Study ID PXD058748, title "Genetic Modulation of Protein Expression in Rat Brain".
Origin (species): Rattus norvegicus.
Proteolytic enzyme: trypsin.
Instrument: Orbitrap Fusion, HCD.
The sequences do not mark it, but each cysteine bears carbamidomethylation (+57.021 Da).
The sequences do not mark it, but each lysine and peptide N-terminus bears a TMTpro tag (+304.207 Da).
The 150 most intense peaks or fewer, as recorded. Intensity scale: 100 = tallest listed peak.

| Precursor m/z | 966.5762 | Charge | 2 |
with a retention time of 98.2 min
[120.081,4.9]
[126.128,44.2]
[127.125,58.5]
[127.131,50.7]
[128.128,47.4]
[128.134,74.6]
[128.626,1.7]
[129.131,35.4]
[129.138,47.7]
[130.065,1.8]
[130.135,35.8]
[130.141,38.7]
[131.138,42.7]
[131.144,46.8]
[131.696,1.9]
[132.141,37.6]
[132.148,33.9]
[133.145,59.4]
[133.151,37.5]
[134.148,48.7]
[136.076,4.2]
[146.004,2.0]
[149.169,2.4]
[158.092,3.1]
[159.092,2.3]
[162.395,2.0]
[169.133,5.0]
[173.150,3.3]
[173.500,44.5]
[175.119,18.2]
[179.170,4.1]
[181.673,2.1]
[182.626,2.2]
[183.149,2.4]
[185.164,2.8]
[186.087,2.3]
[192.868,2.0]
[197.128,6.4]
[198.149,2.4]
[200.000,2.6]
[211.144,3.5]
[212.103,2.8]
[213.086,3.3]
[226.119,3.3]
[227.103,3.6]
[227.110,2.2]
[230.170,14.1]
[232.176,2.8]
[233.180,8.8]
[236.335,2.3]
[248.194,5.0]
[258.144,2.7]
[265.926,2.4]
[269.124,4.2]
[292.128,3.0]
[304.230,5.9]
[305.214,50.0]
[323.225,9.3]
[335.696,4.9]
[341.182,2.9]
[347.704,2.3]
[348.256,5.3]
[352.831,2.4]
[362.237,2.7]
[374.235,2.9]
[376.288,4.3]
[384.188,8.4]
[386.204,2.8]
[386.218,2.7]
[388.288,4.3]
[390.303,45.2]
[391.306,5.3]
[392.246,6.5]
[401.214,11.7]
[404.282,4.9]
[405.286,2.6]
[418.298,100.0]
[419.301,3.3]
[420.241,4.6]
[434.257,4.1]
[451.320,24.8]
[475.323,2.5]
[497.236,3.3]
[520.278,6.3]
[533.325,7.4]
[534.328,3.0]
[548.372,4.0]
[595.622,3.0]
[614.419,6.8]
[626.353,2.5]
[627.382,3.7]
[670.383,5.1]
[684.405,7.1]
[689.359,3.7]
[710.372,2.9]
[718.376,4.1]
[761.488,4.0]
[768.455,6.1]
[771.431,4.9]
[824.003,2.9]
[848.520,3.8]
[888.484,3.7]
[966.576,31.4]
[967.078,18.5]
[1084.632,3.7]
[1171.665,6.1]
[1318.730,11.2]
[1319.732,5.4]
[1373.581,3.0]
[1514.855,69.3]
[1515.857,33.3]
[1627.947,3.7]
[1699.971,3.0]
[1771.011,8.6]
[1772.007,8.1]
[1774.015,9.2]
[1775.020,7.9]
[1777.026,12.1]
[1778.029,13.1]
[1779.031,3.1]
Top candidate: LPVFSSLSLGLLPER (0.99)
Modifications: only the fixed ones
Molecular formula: C84[13C]7H151N19[15N]2O24
Calculated mass: 1931.1416 Da
Intensity explained: 76%
Backbone bonds with an ion: 8 of 14
Protein match: Family with sequence similarity 171, member A1 (Fam171a1, A0ABK0M7I5)
Residues: 125-139
Taxon: Rattus norvegicus
Neutral mass: 1931.138 Da
Stretches of unproven order: P2-V3, S6-L9, P13-E14
Fragment ions: imm(F) = 120.08; tag reporter = 126.13; tag reporter = 127.13; tag reporter = 127.13; tag reporter = 128.13; tag reporter = 128.13; tag reporter = 129.13; tag reporter = 129.14; tag reporter = 130.14; tag reporter = 130.14; tag reporter = 131.14; tag reporter = 131.14; tag reporter = 132.14; tag reporter = 132.15; tag reporter = 133.15; tag reporter = 133.15; tag reporter = 134.15; y1-NH3 = 158.09; PV-CO internal = 169.13; y1 = 175.12; LP-CO internal = 183.15; PV internal = 197.13; LP internal = 211.14; PE internal = 227.10; SLG internal = 258.14; cleaved tag = 305.21; y3-NH3 = 384.19; a1 = 390.30; a1 13C = 391.31; y3 = 401.21; b1 = 418.30; b1 13C = 419.30; b3 = 614.42; y5 = 627.38; y6 = 684.41; b4 = 761.49; b5 = 848.52; parent(2+) = 966.58; parent(2+) 13C = 967.08; y10 = 1084.63; y11 = 1171.67; y12 = 1318.73; y12 13C = 1319.73; y14 = 1514.86; y14 13C = 1515.86